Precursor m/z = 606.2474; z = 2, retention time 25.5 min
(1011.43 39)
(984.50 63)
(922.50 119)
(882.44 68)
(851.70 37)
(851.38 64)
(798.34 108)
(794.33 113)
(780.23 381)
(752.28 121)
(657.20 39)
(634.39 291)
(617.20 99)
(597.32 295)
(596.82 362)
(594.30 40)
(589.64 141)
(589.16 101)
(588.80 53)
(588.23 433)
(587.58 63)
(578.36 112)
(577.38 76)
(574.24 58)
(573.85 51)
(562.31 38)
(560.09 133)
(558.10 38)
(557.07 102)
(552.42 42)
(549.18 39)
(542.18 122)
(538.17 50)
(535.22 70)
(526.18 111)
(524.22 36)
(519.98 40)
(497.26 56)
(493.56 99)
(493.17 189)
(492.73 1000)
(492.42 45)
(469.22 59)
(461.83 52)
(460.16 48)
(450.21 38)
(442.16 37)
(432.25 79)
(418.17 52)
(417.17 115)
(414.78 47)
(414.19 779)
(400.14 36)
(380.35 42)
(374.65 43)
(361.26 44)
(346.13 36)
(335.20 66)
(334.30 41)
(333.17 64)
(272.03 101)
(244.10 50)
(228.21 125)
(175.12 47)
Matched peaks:
175.12	y1 +R
414.19	y4 +PAA
577.38	y5 +Y
634.39	y6 +G
794.33	y7 +C[Carbamidomethyl]
851.38	y8 +G
922.50	y9 +A
461.83	y9++
542.18	y10++ +C[Carbamidomethyl]
361.26	b3 +EC[Carbamidomethyl]A
578.36	b5 +GC[Carbamidomethyl]
798.34	b7 +GY
228.21	y2-H2O
272.03	b2-H2O
400.14	b4-H2O
560.09	b5-H2O
617.20	b6-H2O
780.23	b7-H2O
333.17	a3
596.82	p-H2O++
Possible sequences:
1. EC[Carbamidomethyl]AGC[Carbamidomethyl]GYPAAR (confidence 99%)
Modifications: carbamidomethylation on C2 and carbamidomethylation on C5
Theoretical neutral mass: 1210.4859 Da
Precursor mass error: -4.7 ppm
Matched intensity: 43%
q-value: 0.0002
From protein: Ribosomal protein L37 (AB1Y20_012608, A0AB34IKS4)
Residues: 32-42
Species: Prymnesium parvum

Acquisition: The sample was sourced from Prymnesium parvum. Experimental condition: strain: 12B1; material: lyophilized cell pellet; extract: tryptic peptides (urea/SDS lysate). The proteins underwent trypsin digestion. The instrument was Orbitrap Fusion, and the fragmentation method was CID. Fragment masses are of low resolution, good to about 0.5 m/z.